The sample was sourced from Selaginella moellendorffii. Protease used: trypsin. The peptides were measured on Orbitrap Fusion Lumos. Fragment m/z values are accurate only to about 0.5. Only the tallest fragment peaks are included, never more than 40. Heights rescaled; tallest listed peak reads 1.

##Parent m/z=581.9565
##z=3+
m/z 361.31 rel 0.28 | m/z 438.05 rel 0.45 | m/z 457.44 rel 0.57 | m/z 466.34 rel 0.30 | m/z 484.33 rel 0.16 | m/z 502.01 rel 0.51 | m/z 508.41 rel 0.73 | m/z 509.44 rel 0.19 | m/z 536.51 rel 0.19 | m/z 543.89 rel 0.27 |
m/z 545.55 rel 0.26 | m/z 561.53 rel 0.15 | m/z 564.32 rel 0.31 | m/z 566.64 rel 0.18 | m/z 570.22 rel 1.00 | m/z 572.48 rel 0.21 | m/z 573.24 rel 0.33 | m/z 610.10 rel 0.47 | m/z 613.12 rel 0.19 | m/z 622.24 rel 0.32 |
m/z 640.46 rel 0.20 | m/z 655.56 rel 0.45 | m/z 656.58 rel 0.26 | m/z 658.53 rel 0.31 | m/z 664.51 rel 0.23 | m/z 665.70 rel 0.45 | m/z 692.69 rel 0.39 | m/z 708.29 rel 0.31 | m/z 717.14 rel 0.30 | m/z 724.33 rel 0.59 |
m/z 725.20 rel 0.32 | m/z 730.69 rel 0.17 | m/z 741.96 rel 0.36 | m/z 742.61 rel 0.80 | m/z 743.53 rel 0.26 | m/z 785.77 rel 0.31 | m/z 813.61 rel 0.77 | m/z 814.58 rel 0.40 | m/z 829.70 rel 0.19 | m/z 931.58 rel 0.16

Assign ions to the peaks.
361.31 = y3 +VSR, 508.41 = y4 +F, 655.56 = y5 +F, 742.61 = y6 +S, 813.61 = y7 +A, 543.89 = y10^2 +SSV, 622.24 = y12^2 +GV, 665.70 = y13^2 +S, 658.53 = b7, 931.58 = b10 +SSV, 466.34 = b10^2, 502.01 = b11^2 +A, 545.55 = b12^2 +S, 692.69 = b14^2 +FF, 741.96 = b15^2 +V, 785.77 = b16^2 +S, 613.12 = y12-H2O^2, 484.33 = b5-H2O, 640.46 = b7-H2O, 536.51 = b12-H2O^2, 610.10 = b13-H2O^2, 509.44 = y4 13C, 743.53 = y6 13C, 814.58 = y7 13C

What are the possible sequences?
EGDLSGVSSVASFFVSR
Confidence: confident, 99%

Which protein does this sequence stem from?
Uncharacterized protein (SELMODRAFT_271673, D8SKM4), residues 244 to 260 (shared; other genes: 1).

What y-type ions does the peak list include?
y3, y4, y5, y6, y7, y10, y12 and y13.